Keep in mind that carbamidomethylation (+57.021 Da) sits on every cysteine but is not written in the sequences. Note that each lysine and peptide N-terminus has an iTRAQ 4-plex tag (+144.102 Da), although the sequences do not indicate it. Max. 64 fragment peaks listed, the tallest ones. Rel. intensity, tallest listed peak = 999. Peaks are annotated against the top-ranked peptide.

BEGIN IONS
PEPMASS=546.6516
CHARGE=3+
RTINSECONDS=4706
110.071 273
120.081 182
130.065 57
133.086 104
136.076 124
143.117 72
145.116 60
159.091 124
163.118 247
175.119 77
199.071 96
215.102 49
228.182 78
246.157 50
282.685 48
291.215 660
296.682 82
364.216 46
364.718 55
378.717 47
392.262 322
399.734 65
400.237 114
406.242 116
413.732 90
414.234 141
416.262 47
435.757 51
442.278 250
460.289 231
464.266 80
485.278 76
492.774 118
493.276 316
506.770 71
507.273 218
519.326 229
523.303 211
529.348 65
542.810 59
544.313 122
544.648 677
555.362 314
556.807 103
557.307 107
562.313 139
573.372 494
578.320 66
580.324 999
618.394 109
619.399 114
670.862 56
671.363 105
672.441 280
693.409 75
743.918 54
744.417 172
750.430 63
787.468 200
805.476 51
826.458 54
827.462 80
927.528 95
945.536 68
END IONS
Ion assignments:
291.22,y1
392.26,y2
523.30,y3
580.32,y4
693.41,y5
750.43,y6
246.16,b1
460.29,b3
573.37,b4
672.44,b5
787.47,b6
945.54,b8
562.31,y4-H2O
442.28,b3-H2O
555.36,b4-H2O
927.53,b8-H2O
215.10,VD internal
Candidate peptides: {"TLTIVDTGIGMTK": 0.50, "TLTLVDTGIGMTK": 0.50}
These differ only by I and L, which have the same mass.
Neutral mass: 1636.933 Da

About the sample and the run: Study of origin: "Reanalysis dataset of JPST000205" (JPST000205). Species sampled: Homo sapiens. Sample details: strain: HCT116; material: cells; health: colorectal cancer; itraq mix: metastatic clone (116, 117) vs non-metastatic parent clone (114, 115). Digestion protease: trypsin. The peptides were measured on LTQ Orbitrap Velos.